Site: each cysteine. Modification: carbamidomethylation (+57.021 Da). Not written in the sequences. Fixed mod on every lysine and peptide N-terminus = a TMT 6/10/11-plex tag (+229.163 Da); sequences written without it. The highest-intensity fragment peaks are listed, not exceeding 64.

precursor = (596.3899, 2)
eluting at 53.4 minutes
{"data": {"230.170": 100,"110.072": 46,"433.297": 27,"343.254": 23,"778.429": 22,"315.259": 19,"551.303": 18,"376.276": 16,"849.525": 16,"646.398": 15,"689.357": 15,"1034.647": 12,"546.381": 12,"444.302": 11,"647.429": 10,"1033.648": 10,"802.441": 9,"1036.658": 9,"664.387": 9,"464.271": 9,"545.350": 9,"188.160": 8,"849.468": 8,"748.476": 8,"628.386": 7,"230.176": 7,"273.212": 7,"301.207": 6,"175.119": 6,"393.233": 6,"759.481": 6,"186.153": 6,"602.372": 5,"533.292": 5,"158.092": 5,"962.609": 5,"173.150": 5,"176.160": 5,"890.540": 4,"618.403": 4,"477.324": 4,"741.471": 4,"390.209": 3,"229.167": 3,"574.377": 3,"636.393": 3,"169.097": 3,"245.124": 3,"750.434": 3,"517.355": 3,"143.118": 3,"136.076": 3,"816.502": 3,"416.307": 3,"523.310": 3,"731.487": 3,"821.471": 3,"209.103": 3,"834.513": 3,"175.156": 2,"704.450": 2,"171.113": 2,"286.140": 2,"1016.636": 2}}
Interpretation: LTTTIGK
Confidence in the match: 70%
Other candidates: LTTTLGK (prob. 30%)
Annotation (best match): tag ion = 230.170; y(2) = 433.297; b(1) = 343.254; a(1) = 315.259; y(1) = 376.276; y(6) = 849.525; b(4) = 646.398; y(3) = 546.381; b(2) = 444.302; y(4) = 647.429; b(3) = 545.350; y(5) = 748.476; b(4)-18 = 628.386; b(5) = 759.481; a(4) = 618.403; b(5)-18 = 741.471; a(3) = 517.355; b(6) = 816.502; a(2) = 416.307; a(5) = 731.487

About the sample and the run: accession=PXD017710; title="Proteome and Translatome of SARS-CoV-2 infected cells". The material is from Homo sapiens. Recorded for this sample: run type: fraction series; material: cells; fraction: 7. The sample was digested using trypsin. For these measurements the instrument was Q Exactive HF and fragmentation was done by HCD.